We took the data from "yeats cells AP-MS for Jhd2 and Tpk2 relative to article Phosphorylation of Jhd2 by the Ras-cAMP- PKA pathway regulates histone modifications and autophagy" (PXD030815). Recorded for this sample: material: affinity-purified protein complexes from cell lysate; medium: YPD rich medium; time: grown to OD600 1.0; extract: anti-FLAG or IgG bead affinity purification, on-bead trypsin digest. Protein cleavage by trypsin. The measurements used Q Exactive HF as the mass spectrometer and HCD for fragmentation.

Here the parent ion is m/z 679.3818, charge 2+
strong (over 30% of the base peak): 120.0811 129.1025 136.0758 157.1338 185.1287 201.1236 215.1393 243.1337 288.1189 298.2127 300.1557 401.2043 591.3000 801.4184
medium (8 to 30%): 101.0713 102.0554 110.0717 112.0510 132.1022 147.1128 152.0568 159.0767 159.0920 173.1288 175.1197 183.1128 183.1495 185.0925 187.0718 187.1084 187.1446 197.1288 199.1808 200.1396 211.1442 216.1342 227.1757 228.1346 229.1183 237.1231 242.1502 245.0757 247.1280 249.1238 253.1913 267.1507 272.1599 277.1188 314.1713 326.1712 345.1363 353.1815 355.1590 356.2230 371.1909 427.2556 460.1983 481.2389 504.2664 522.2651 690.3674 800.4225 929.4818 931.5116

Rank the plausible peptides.
* ALLELQVSKEDL (99%)

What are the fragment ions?
132.1022,y(1)
247.1280,y(2)
504.2664,y(4)
591.3000,y(5)
690.3674,y(6)
931.5116,y(8)
185.1287,b(2)
298.2127,b(3)
427.2556,b(4)
229.1183,y(2)-H2O
800.4225,y(7)-H2O
401.2043,y(7)-NH3 2+
522.2651,y(9)-NH3 2+
157.1338,a(2)
353.1815,int. ELQ-H2O
371.1909,int. ELQ
101.0713,Imm-Q
102.0554,Imm-E

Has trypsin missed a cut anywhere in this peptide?
It contains 1, located after K9.

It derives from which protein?
Elongation factor 2 (EFT1, P32324), residues 163 to 174.

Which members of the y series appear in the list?
y1, y2, y4, y5, y6 and y8.